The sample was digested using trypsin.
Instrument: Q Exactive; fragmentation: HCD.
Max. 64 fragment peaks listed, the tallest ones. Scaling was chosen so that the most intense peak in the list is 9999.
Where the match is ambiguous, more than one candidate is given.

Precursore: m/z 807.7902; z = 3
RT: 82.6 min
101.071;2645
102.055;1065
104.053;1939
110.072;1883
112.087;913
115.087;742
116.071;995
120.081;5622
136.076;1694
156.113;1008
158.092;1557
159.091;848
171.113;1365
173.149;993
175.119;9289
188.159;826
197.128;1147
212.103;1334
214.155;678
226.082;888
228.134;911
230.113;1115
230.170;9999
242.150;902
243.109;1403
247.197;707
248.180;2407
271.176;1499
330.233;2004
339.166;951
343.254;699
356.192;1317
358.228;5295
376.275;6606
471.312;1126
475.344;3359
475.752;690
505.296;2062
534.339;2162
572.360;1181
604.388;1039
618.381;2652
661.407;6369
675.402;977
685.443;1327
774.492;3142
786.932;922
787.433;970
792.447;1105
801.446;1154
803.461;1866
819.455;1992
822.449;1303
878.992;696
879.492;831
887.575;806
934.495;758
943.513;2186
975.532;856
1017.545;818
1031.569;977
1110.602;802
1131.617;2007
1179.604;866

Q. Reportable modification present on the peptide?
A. Yes, as follows: a TMT 6/10/11-plex tag on the N-terminus, oxidation on M6 and a TMT 6/10/11-plex tag on K17.

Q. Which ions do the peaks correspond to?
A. 230.17 is whole tag; 376.28 is y1; 661.41 is y4; 120.08 is immonium F; 358.23 is b1; 475.34 is y2; 774.49 is y5; 618.38 is b3; 101.07 is immonium Q; 505.30 is b2; 330.23 is a1; 104.05 is immonium M; 803.46 is b5; 356.19 is QLN internal; 801.45 is y12-NH3++; 102.06 is immonium E; 604.39 is y3; 675.40 is b4; 1179.60 is b8; 887.58 is y6

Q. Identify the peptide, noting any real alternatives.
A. [TMT6plex]-QFLGQM[Oxidation]TQLNQLLGEVK[TMT6plex]
Confidence: almost certain
Lower-ranked matches: none close

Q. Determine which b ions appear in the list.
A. b1, b2, b3, b4, b5 and b8.

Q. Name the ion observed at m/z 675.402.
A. m/z 675.402 = b4; the first 4 residues (QFLG), charge 1+.

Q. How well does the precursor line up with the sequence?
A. The m/z should be 807.7907 in theory, so the error is -0.6 ppm.